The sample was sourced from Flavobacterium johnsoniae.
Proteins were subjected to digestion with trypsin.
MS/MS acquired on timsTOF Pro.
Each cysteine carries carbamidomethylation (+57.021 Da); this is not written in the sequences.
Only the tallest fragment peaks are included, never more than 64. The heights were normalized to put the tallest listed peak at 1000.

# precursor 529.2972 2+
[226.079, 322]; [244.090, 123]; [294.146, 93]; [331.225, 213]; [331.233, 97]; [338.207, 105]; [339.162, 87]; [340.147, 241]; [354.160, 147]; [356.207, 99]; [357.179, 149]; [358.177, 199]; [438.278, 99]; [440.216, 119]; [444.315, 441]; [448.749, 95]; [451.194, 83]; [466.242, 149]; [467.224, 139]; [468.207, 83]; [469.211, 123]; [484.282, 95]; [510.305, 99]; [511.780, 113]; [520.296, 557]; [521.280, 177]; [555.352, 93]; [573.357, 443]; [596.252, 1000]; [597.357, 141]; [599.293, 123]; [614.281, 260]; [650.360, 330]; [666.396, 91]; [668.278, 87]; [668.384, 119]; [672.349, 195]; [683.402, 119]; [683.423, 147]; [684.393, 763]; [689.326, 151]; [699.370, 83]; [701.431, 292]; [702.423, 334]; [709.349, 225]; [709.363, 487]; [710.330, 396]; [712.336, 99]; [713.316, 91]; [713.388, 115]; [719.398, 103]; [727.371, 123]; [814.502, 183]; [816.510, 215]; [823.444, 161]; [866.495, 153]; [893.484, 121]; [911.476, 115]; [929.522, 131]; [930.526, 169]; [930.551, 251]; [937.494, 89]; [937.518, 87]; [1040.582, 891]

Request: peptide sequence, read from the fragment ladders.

A neutral mass of 1056.580 Da follows from the precursor at m/z 529.2972 with charge 2+.

y series read C-terminus first; origin at water plus a proton (19.018):
y ion 331.233: +312.215 = a mass that would fit R + R
y ion 444.315: +113.082 = L/I
y ion 573.357: +129.042 = E
y ion 701.431: +128.074 = Q
y ion 814.502: +113.071 = L/I
y ion 929.522: +115.020 = D
From the final y ion to the full peptide (MH+): 128.07 = Q

In the b series, reading runs from the N-terminus and begins at a proton (1.007):
b2 244.090: +243.083 = a gap consistent with D + Q, or E + N, or G + W
b3 357.179: +113.089 = L/I
b5 614.281: +257.102 = a gap consistent with A + W, or C(+57.02) + P, or E + Q
b6 727.371: +113.090 = L/I
b8 911.476: +184.105 = a gap consistent with A + L/I
Gap between the last b ion and the whole peptide (MH+, less water): 128.10 = K

Partial sequence: QDLQEL[184.105 Da]K. Each L may be isoleucine.

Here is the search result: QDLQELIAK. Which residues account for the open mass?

184.105 Da is IA, whose residues add up to 184.121.
Its calculated mass is 1056.582 Da, and the precursor gives 1056.580.

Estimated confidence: confident
Interpreted peaks: 331.233 -> y3, 444.315 -> y4, 573.357 -> y5, 701.431 -> y6, 814.502 -> y7, 929.522 -> y8, 244.090 -> b2, 357.179 -> b3, 614.281 -> b5, 727.371 -> b6, 911.476 -> b8, 555.352 -> y5-H2O, 683.402 -> y6-H2O, 684.393 -> y6-NH3, 226.079 -> b2-H2O, 339.162 -> b3-H2O, 340.147 -> b3-NH3, 467.224 -> b4-H2O, 468.207 -> b4-NH3, 709.349 -> b6-H2O, 710.330 -> b6-NH3, 893.484 -> b8-H2O, 699.370 -> a6, 520.296 -> precursor-H2O++